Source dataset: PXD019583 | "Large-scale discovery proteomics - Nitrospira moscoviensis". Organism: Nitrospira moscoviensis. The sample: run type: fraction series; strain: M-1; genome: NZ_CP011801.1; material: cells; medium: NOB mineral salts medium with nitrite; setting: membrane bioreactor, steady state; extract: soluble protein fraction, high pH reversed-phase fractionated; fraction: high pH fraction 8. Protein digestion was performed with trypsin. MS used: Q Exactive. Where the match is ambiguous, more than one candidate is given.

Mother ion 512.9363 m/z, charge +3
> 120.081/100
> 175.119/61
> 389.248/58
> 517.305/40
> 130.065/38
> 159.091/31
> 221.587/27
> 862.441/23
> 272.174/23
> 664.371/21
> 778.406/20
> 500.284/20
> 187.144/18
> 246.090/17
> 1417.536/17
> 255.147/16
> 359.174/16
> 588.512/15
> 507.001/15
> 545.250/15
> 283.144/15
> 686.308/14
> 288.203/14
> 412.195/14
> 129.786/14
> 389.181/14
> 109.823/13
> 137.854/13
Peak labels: 175.119 -> y1, 288.203 -> y2, 389.248 -> y3, 517.305 -> y4, 664.371 -> y5, 778.406 -> y6, 545.250 -> b5, 500.284 -> y4-NH3, 862.441 -> y7-NH3, 272.174 -> a2, 246.090 -> int(GGM), 359.174 -> int(LGGM), 120.081 -> Imm-F, 159.091 -> Imm-W
Best match: WLGGMLTNFQTIR (confidence 0.99)
Modified residues: none
Chemical formula: C70H109N19O18S
Theoretical neutral mass: 1535.7919 Da
Precursor error: -3.1 ppm
Share of listed intensity explained: 65%
Cleavages seen: 7 of 12
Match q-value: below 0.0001
Protein's organism: Nitrospira moscoviensis
Measured neutral mass: 1535.787 Da